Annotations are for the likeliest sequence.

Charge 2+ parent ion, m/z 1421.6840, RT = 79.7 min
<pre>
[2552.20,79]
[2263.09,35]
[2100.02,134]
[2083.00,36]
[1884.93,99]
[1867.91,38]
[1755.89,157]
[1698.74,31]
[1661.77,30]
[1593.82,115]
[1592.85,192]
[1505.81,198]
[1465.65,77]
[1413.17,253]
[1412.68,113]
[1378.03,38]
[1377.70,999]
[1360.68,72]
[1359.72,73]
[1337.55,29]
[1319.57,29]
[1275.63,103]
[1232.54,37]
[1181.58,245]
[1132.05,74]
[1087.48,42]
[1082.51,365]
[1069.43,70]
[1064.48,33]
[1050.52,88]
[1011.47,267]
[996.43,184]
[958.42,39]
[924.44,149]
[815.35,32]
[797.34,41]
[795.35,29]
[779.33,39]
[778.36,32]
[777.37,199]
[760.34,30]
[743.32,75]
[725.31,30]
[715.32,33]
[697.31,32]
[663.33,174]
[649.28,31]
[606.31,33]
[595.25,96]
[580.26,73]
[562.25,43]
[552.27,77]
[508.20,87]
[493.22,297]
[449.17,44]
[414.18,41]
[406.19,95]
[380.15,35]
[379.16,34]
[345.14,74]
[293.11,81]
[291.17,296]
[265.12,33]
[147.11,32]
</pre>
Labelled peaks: 1377.70 y14, 1082.51 y11, 493.22 y5, 291.17 y3, 1011.47 y10, 1413.17 p-NH3^2, 1181.58 y12, 777.37 y8, 1505.81 y15, 1592.85 y16, 663.33 y7, 1755.89 y17, 924.44 y9, 2100.02 y20, 1412.68 p-H2O^2, 1275.63 y24^2, 1884.93 y18, 406.19 y4, 1050.52 y20^2, 508.20 internal YSQE, 293.11 b2, 2552.20 b23, 552.27 a5, 1465.65 b12, 743.32 b6, 1132.05 y21^2, 345.14 internal SQE, 580.26 b5, 1360.68 y14-NH3, 449.17 b4-H2O, 562.25 b5-H2O, 958.42 b8, 1867.91 y18-NH3, 2083.00 y20-NH3, 380.15 b3, 2263.09 y21, 379.16 internal YSQ, 1064.48 y11-H2O, 265.12 a2, 606.31 y6, 147.11 y1, 1661.77 b14, 725.31 b6-H2O, 760.34 y8-NH3, 1337.55 b11
Possible sequences:
* YESSLYSQEYSKPVVASFNGLSDGSK - 90%
Elemental formula: C126H188N30O45
Theoretical neutral mass: 2841.3345 Da
Backbone bonds with an ion: 20 of 25
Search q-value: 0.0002
Neutral mass: 2841.353 Da
Order not fixed by the main ion series: Y1-E2, S4-L5, S7-Q8, P13-V14, G24-S25

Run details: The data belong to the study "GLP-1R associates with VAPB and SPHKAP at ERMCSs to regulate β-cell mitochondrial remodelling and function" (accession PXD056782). This one is from Rattus norvegicus. Sample details: material: beta cell line (insulinoma cells); extract: anti-FLAG co-immunoprecipitate, on-bead tryptic digest. Peptides were generated by digestion with trypsin. Spectra were recorded on Q Exactive using HCD fragmentation.